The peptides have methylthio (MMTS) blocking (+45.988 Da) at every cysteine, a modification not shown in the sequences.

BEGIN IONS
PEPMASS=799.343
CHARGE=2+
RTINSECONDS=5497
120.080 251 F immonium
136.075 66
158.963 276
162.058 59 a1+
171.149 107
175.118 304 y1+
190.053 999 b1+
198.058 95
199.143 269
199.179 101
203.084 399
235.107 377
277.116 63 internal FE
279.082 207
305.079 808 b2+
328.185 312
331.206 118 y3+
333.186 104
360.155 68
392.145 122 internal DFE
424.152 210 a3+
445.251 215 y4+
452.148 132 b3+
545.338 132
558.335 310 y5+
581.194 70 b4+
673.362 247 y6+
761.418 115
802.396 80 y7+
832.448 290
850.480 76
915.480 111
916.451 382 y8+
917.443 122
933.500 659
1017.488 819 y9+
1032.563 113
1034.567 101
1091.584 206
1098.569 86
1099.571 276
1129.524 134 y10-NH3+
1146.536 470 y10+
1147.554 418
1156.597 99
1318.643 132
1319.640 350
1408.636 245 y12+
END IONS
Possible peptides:
* (ac)-M(ox)DFETNEDINGVR, almost certain
Calculated mass: 1596.6726 Da | Bonds covered: 11 of 12 | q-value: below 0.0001 | Species: Saccharomyces cerevisiae | Measured neutral mass: 1596.671 Da

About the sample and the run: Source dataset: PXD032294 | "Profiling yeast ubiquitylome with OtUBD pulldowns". The material is from Saccharomyces cerevisiae. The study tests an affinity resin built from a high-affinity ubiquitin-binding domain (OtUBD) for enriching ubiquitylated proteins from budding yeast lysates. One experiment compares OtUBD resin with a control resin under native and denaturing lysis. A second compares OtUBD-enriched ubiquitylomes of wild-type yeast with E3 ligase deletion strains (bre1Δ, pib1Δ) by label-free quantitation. Recorded for this sample: material: whole cell lysate, affinity pulldown eluate; medium: YPD; time: mid-exponential phase. Proteolysis was carried out with trypsin. Data acquired on Q Exactive.